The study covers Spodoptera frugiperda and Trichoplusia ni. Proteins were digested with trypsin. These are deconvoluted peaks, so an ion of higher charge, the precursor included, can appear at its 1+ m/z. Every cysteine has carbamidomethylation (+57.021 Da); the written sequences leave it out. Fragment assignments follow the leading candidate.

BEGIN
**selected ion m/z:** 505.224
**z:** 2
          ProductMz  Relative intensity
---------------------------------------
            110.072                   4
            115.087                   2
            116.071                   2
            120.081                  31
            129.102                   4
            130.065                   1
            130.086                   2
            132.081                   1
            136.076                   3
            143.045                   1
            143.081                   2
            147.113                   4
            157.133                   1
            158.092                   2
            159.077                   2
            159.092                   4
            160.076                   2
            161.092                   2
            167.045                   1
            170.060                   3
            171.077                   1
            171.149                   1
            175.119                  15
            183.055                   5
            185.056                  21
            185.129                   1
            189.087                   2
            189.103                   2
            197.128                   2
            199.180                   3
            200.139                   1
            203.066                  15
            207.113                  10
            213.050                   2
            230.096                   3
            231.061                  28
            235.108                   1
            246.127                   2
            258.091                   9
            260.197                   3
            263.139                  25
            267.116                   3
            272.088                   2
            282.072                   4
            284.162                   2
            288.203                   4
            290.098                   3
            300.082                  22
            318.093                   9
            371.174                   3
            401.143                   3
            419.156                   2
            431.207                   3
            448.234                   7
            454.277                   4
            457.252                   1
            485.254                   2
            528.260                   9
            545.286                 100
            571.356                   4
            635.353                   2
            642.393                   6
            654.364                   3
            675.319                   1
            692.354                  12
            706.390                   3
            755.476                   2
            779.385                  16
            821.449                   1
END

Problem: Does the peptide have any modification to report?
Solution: No.

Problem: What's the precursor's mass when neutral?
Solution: The m/z less the proton mass (1.00728), all multiplied by 2, is 1008.433 Da.

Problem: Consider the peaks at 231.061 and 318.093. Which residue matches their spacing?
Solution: The residue mass of serine (S) is 87.032, which matches the gap of 87.032.

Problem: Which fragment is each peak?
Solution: [(175.119, "y1"), (288.203, "y2"), (448.234, "y3"), (545.286, "y4"), (692.354, "y5"), (779.385, "y6"), (231.061, "b2"), (318.093, "b3"), (158.092, "y1-NH3"), (431.207, "y3-NH3"), (528.260, "y4-NH3"), (213.050, "b2-H2O"), (300.082, "b3-H2O"), (203.066, "a2"), (290.098, "a3"), (207.113, "int. SF-CO"), (230.096, "int. PC-CO"), (235.108, "int. SF"), (258.091, "int. PC"), (371.174, "int. PCL"), (120.081, "immonium F")]

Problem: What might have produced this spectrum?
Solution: DDSFPCLR, 99%

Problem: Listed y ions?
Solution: y1, y2, y3, y4, y5 and y6.